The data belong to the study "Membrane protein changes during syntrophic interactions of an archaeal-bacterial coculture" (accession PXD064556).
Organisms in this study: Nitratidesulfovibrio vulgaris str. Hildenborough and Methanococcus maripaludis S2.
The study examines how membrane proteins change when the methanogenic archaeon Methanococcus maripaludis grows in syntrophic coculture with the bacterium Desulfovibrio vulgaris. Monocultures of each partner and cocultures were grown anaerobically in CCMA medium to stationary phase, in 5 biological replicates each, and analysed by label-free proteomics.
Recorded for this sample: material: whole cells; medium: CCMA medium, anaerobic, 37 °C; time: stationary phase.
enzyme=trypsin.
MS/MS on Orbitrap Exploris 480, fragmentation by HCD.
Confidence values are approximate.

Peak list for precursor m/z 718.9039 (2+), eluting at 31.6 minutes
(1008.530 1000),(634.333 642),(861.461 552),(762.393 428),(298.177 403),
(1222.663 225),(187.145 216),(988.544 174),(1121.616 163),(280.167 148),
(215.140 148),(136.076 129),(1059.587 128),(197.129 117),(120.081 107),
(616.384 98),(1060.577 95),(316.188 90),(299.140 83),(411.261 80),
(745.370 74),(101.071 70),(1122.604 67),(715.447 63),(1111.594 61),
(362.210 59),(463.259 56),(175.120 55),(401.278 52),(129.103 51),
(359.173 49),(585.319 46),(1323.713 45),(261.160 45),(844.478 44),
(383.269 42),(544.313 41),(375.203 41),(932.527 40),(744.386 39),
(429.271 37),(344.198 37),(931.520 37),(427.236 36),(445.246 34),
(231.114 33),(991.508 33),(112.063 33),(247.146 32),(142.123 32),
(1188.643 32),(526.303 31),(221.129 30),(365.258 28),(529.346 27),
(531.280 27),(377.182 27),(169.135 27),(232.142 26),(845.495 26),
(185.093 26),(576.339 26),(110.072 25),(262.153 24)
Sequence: ITTIFVQPQFSR (confidence 0.99)
Chemical formula: C67H105N17O18 | Theoretical neutral mass: 1435.7823 Da | Share of listed intensity explained: 72% | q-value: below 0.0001 | From protein: Cation ABC transporter, periplasmc-binding protein (DVU_1343, Q72CE0) | Protein positions: 283-294 | Residues whose order the peaks leave open: P8-F10
Fragment assignments: 175.12 = y1 +R | 262.15 = y2 +S | 634.33 = y5 +PQF | 762.39 = y6 +Q | 861.46 = y7 +V | 1008.53 = y8 +F | 1121.62 = y9 +I | 1222.66 = y10 +T | 1323.71 = y11 +T | 215.14 = b2 +IT | 316.19 = b3 +T | 429.27 = b4 +I | 576.34 = b5 +F | 744.39 = y6-H2O | 745.37 = y6-NH3 | 991.51 = y8-NH3 | 197.13 = b2-H2O | 298.18 = b3-H2O | 411.26 = b4-H2O | 187.15 = a2 | 401.28 = a4 | 247.15 = int FV | 261.16 = int IF | 344.20 = int TIF-H2O | 362.21 = int TIF | 375.20 = int FVQ | 463.26 = int TTIF | 101.07 = imm. Q | 120.08 = imm. F